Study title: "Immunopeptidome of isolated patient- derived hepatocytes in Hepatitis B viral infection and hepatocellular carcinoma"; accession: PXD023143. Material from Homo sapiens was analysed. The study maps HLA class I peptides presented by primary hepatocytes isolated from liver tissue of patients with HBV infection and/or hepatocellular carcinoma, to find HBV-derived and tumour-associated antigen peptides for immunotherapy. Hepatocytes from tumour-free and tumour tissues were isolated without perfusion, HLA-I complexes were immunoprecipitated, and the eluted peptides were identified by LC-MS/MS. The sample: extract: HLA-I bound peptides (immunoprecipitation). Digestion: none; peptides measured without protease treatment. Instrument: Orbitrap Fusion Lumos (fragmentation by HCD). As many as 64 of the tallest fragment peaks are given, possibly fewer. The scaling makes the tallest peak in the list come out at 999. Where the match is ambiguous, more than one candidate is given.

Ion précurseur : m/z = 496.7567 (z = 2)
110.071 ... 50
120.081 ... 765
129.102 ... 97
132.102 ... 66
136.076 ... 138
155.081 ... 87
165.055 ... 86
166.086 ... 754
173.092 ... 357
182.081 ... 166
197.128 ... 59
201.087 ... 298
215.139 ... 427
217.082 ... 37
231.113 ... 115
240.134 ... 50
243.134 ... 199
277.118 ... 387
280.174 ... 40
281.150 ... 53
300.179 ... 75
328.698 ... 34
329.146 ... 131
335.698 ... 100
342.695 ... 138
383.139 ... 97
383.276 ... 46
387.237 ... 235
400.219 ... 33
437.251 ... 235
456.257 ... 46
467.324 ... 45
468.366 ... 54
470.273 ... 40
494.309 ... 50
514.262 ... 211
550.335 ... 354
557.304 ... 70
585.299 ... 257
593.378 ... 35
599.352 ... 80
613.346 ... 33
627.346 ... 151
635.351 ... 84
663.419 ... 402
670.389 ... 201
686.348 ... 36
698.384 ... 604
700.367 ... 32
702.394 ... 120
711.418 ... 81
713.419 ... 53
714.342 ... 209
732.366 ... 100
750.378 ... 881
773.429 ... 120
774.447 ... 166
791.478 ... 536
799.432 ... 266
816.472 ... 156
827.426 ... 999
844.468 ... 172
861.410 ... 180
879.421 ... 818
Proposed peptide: LEDRIAEF - more likely than not; alternatively LEDRLAEF - less likely
Neutral mass: 991.499 Da
Assignments for the leading candidate:
110.071 ... 50 <none>
120.081 ... 765 <immonium F>
129.102 ... 97 <none>
132.102 ... 66 <none>
136.076 ... 138 <none>
155.081 ... 87 <none>
165.055 ... 86 <none>
166.086 ... 754 <y1+>
173.092 ... 357 <none>
182.081 ... 166 <none>
197.128 ... 59 <none>
201.087 ... 298 <none>
215.139 ... 427 <a2+>
217.082 ... 37 <none>
231.113 ... 115 <none>
240.134 ... 50 <none>
243.134 ... 199 <b2+>
277.118 ... 387 <y2-H2O+>
280.174 ... 40 <none>
281.150 ... 53 <none>
300.179 ... 75 <none>
328.698 ... 34 <none>
329.146 ... 131 <none>
335.698 ... 100 <none>
342.695 ... 138 <none>
383.139 ... 97 <none>
383.276 ... 46 <none>
387.237 ... 235 <none>
400.219 ... 33 <none>
437.251 ... 235 <none>
456.257 ... 46 <internal DRIA>
467.324 ... 45 <none>
468.366 ... 54 <none>
470.273 ... 40 <internal RIAE>
494.309 ... 50 <none>
514.262 ... 211 <b4+>
550.335 ... 354 <none>
557.304 ... 70 <none>
585.299 ... 257 <none>
593.378 ... 35 <none>
599.352 ... 80 <a5+>
613.346 ... 33 <none>
627.346 ... 151 <b5+>
635.351 ... 84 <y5+>
663.419 ... 402 <none>
670.389 ... 201 <a6+>
686.348 ... 36 <none>
698.384 ... 604 <b6+>
700.367 ... 32 <none>
702.394 ... 120 <none>
711.418 ... 81 <none>
713.419 ... 53 <none>
714.342 ... 209 <none>
732.366 ... 100 <y6-H2O+>
750.378 ... 881 <y6+>
773.429 ... 120 <none>
774.447 ... 166 <none>
791.478 ... 536 <none>
799.432 ... 266 <a7+>
816.472 ... 156 <none>
827.426 ... 999 <b7+>
844.468 ... 172 <none>
861.410 ... 180 <y7-H2O+>
879.421 ... 818 <y7+>
Probably co-isolated: AEQLIRVY, 2+, precursor 496.28. Ions: y1+ 182.08, b2+ 201.09, y2+ 281.15, b3+ 329.15, y3+ 437.25, y4+ 550.34, y5+ 663.42, b6+ 711.42, y6+ 791.48